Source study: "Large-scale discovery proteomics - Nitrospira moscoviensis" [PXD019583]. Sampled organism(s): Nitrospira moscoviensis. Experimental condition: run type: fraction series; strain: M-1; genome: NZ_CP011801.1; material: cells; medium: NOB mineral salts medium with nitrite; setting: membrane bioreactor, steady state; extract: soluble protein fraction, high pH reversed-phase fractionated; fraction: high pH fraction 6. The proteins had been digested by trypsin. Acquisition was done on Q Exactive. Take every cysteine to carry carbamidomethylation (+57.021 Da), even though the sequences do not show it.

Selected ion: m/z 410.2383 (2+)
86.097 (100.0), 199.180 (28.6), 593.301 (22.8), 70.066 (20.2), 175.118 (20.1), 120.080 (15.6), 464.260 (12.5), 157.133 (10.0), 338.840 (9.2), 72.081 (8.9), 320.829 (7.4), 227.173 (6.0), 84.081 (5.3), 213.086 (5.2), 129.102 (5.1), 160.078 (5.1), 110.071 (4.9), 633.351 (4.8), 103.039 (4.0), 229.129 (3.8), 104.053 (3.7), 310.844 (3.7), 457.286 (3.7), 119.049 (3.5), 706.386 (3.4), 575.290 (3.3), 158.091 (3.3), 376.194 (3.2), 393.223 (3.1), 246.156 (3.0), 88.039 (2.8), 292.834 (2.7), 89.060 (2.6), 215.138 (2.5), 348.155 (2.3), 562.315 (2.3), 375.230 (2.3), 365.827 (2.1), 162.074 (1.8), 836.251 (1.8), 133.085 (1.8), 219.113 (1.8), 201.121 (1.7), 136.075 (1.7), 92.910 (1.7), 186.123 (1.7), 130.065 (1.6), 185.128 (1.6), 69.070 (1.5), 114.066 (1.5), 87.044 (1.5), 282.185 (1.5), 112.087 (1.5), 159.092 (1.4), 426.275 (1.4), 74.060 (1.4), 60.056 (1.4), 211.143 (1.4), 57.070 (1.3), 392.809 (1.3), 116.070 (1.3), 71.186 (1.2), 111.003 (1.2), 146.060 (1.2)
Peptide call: LLEAFAR - 99%
Chemical formula: C38H62N10O10; Mass error: -3.6 ppm; Matched intensity: 60%; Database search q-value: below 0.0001; From protein: Carbamoyltransferase (NITMOv2_3683, A0A0K2GGI8); Taxon: Nitrospira moscoviensis
Fragment annotation: y1+ +R at 175.118, y2+ +A at 246.156, y3+ +F at 393.223, y4+ +A at 464.260, y5+ +E at 593.301, y6+ +L at 706.386, b2+ +LL at 227.173, y1-NH3+ at 158.091, y2-NH3+ at 229.129, y3-NH3+ at 376.194, y5-H2O+ at 575.290, a2+ at 199.180, AF internal at 219.113, EAF internal at 348.155, imm(L/I) at 86.097, imm(R-NH3) at 112.087, imm(F) at 120.080